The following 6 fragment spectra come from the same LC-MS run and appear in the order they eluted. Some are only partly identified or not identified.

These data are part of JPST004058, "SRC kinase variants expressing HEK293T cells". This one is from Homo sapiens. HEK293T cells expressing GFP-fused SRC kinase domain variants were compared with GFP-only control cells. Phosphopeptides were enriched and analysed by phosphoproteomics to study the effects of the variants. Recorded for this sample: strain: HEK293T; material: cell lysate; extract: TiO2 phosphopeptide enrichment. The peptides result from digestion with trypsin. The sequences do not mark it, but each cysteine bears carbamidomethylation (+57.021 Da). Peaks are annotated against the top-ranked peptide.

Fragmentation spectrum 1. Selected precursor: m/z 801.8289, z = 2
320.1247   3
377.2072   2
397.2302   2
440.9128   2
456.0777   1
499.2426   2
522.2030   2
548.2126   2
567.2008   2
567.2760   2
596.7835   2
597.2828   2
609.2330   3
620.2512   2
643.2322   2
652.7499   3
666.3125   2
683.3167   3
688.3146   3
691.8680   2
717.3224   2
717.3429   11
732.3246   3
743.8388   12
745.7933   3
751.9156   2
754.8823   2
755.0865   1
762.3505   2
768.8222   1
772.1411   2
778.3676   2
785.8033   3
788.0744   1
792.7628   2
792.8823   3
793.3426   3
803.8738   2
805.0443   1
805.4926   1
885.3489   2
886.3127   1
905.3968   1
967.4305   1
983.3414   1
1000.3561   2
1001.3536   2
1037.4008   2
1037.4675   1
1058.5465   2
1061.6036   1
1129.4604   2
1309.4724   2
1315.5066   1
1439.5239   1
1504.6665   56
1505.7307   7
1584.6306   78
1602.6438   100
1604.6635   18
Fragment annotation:
377.2072,y(3)
567.2008,b(4)
596.7835,y(10)^2+
597.2828,y(10)^2+ 13C
688.3146,y(12)-H3PO4^2+
717.3429,y(6)
886.3127,b(7)
983.3414,b(8)-NH3
1000.3561,b(8)
1001.3536,b(8) 13C
1309.4724,b(11)-H2O
1439.5239,b(12)-NH3
1602.6438,precursor
Possible identities:
#1 ENS(ph)RGFDNPETEK, fairly confident, 90%

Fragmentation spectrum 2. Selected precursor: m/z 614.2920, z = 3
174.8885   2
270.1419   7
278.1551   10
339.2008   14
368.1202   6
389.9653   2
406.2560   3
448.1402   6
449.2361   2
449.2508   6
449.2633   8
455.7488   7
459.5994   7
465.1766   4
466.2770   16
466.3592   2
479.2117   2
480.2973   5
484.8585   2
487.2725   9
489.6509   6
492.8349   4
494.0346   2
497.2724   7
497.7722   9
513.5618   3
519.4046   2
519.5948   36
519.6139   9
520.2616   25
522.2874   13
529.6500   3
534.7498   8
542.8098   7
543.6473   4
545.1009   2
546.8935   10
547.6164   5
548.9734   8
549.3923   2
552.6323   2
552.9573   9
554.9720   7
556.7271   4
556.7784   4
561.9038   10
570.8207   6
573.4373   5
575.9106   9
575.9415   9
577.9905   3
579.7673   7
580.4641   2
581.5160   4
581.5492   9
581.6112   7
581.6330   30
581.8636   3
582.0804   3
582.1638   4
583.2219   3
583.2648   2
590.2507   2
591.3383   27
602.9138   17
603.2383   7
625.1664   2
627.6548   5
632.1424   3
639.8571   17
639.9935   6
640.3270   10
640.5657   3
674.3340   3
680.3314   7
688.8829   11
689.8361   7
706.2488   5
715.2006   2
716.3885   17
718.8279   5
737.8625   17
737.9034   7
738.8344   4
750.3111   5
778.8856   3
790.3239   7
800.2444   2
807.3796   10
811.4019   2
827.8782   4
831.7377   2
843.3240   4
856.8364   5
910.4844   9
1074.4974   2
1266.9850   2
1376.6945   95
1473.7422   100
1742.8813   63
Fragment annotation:
270.1419,b(3)-H3PO4
368.1202,b(3)
449.2508,y(4)-NH3
465.1766,b(4)
466.2770,y(4)
534.7498,y(9)-NH3^2+
542.8098,y(10)-H3PO4^2+
581.6330,precursor-H3PO4^3+
591.3383,y(11)-H3PO4^2+
639.8571,y(12)-H3PO4^2+
640.3270,y(11)^2+
680.3314,y(12)-NH3^2+
778.8856,y(14)-H3PO4^2+
827.8782,y(14)^2+
1376.6945,y(12)
1473.7422,y(13)
Possible identities:
#1 SVT(ph)PPPPPRGQT(ph)PPPR, fairly confident, 85%
#2 another sequence or form, doubtful, 15%

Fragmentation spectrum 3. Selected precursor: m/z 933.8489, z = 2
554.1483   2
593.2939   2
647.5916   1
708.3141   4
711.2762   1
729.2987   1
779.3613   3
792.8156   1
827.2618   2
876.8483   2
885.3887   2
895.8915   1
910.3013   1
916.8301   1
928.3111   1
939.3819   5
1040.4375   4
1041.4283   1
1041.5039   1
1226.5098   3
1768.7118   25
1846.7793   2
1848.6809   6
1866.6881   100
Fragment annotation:
554.1483,b(5)
593.2939,y(5)
708.3141,y(6)
779.3613,y(7)
792.8156,y(14)-H3PO4^2+
827.2618,b(7)
910.3013,b(8)-H2O
928.3111,b(8)
939.3819,y(8)
1040.4375,y(9)
1226.5098,y(10)
1866.6881,precursor
Possible identities:
#1 SPSS(ph)DSWTCADTSTER, doubtful, 35%
#2 SPS(ph)SDSWTCADTSTER, doubtful, 35%
#3 S(ph)PSSDSWTCADTSTER, doubtful, 20%
#4 SPSSDS(ph)WTCADTSTER, doubtful, 5%

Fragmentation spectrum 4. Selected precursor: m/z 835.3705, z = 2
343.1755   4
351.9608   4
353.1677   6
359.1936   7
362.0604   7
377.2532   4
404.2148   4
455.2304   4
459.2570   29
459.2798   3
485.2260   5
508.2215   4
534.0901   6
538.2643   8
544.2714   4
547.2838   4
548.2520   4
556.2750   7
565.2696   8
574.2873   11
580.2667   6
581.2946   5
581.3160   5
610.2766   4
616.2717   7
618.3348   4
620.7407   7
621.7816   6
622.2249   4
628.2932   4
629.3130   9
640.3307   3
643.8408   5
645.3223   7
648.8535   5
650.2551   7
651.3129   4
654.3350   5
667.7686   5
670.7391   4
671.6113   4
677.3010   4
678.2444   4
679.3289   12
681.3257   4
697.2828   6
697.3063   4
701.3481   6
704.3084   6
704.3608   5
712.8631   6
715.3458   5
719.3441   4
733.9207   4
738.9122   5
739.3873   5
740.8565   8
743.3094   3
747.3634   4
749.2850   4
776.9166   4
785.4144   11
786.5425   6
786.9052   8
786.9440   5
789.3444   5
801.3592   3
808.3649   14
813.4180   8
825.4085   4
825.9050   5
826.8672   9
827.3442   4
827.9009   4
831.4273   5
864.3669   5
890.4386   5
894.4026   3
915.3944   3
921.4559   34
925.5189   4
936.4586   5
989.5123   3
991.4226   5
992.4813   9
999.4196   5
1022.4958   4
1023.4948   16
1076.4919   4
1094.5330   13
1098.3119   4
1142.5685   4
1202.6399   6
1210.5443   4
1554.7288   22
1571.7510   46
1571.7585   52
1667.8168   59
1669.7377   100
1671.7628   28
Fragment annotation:
359.1936,y(3)-H2O
574.2873,y(5)-H2O
580.2667,b(6)-H3PO4
650.2551,a(6)
651.3129,b(7)-H3PO4
678.2444,b(6)
679.3289,y(6)
749.2850,b(7)
808.3649,y(7)
826.8672,precursor-NH3^2+
921.4559,y(8)
991.4226,b(9)
992.4813,y(9)
1202.6399,y(11)
1669.7377,precursor
Possible identities:
#1 GNDT(ph)PLALESTNTEK, fairly confident, 90%

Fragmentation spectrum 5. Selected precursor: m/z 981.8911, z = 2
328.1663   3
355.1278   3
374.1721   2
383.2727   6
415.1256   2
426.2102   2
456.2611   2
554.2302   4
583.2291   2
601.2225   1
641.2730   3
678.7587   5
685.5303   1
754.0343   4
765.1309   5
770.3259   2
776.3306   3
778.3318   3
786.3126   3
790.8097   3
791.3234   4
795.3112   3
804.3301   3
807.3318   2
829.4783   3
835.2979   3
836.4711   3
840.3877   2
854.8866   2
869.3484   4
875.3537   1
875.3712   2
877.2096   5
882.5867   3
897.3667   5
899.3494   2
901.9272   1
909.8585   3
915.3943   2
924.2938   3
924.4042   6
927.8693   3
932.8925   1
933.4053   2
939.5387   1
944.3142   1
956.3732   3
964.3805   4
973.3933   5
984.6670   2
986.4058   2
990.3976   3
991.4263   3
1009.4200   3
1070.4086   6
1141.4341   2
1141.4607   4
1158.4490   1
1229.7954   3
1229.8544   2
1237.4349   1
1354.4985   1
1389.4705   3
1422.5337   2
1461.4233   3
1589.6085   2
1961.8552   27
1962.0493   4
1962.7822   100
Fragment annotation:
374.1721,b(3)
456.2611,y(4)-H3PO4
554.2302,y(4)
641.2730,y(5)
786.3126,y(14)-H2O^2+
795.3112,y(14)^2+
804.3301,b(7)-H2O
875.3537,b(8)-H2O
899.3494,y(7)
932.8925,precursor-H3PO4^2+
956.3732,y(8)
973.3933,precursor-NH3^2+
990.3976,b(9)-NH3
1070.4086,y(9)
1141.4607,y(10)
1589.6085,y(14)
1962.7822,precursor
Possible identities:
#1 EPFEDGFANGEEST(ph)PTR, fairly confident, 85%
#2 another sequence or form, doubtful, 15%

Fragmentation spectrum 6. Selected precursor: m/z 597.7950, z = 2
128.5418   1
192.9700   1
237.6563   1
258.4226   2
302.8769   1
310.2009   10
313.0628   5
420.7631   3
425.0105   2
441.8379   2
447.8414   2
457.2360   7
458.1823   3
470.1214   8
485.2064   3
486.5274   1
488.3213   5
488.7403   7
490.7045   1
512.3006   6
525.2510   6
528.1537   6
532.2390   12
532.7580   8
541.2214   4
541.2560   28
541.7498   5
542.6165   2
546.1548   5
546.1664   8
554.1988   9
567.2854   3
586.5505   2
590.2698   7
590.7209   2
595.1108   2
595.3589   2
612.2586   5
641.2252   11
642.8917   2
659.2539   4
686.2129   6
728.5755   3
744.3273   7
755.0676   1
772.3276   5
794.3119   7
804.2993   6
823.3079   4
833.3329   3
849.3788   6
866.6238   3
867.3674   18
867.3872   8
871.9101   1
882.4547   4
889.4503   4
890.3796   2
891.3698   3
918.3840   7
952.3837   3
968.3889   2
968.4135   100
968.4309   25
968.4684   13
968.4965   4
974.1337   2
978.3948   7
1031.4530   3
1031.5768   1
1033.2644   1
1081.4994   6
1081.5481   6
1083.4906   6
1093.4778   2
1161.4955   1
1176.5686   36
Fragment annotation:
541.2560,y(8)^2+
867.3674,y(6)
968.4135,y(7)
1031.4530,b(8)-NH3
1081.4994,y(8)
Possible identities:
#1 LLTYNSLY(ph)K, fairly confident, 85%
#2 LLTY(ph)NSLYK, doubtful, 5%